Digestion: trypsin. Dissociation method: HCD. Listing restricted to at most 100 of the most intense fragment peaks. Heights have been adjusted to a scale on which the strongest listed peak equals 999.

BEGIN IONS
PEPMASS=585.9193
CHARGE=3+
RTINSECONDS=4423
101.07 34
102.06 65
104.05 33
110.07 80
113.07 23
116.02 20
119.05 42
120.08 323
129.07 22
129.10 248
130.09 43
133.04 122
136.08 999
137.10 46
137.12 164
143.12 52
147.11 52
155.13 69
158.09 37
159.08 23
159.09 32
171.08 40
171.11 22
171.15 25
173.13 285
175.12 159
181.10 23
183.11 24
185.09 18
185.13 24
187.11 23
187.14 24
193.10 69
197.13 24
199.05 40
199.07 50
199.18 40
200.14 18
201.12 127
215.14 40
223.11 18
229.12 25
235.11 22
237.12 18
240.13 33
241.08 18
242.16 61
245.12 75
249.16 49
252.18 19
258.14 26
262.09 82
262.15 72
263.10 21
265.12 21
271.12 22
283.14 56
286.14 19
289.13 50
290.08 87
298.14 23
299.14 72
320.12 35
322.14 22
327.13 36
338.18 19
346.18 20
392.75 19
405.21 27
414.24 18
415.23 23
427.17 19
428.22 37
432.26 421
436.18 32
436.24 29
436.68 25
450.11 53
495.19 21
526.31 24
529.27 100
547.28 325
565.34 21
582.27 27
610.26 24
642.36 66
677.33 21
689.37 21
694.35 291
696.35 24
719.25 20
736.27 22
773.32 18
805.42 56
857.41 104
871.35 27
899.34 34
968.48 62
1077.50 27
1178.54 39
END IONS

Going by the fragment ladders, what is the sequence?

Given a precursor m/z of 585.9193 and a charge of 3+, the neutral mass equals 1754.736 Da.

The y series goes from the C-terminus, and its starting value is water plus a proton (19.018):
y1 175.12: +156.10 = R
y2 262.15: +87.03 = S
y4 432.26: +170.11 = maybe A + V, or G + L/I; order not shown
y5 547.28: +115.02 = D
y6 694.35: +147.07 = F
y7 857.41: +163.06 = Y
y9 1077.50: +220.09 = maybe G + Y; order not shown
y10 1178.54: +101.04 = T
The last y ion falls 577.20 short of MH+, which corresponds to residues not identified by this step

b ions read from the N-terminal end; the starting point is a proton (1.007):
b2 290.08: +289.07 = maybe C(+57.02) + E; order not shown
b3 450.11: +160.03 = C(+57.02)
b? 736.27: +286.16 = residues not identified by this step
b? 899.34: +163.07 = Y

Given the precursor mass, the b ion at 450.11 and the y ion at 1178.54 break bonds that are 128.10 apart: K
Given the precursor mass, the b ion at 736.27 and the y ion at 1077.50 break bonds that are 57.02 apart: G

These singly charged ions give only part of the sequence: <289.07>C(cam)KTGYYFD<170.11>SR.

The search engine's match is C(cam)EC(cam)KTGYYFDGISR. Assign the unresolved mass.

The gap of 289.07 is C(cam)E, calculated 289.073.
The gap of 170.11 is GI, calculated 170.106.
Peptide mass: 1754.739 Da (calculated).

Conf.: confident, 99%
Fragment matches: 175.12 y1+; 262.15 y2+; 432.26 y4+; 547.28 y5+; 694.35 y6+; 857.41 y7+; 1077.50 y9+; 1178.54 y10+; 290.08 b2+; 450.11 b3+; 736.27 b6+; 899.34 b7+; 158.09 y1-NH3+; 245.12 y2-NH3+; 414.24 y4-H2O+; 529.27 y5-H2O+; 677.33 y6-NH3+; 719.25 b6-NH3+; 133.04 a1+; 262.09 a2+; 871.35 a7+; 143.12 internal GI-CO; 159.08 internal TG; 171.11 internal GI; 173.13 internal IS-CO; 183.11 internal IS-H2O; 201.12 internal IS; 235.11 internal FD-CO; 240.13 internal GIS-H2O; 258.14 internal GIS; 263.10 internal FD; 286.14 internal DGI; 289.13 internal C(cam)K; 299.14 internal YY-CO; 320.12 internal FDG; 327.13 internal YY; 102.06 E immonium; 120.08 F immonium; 136.08 Y immonium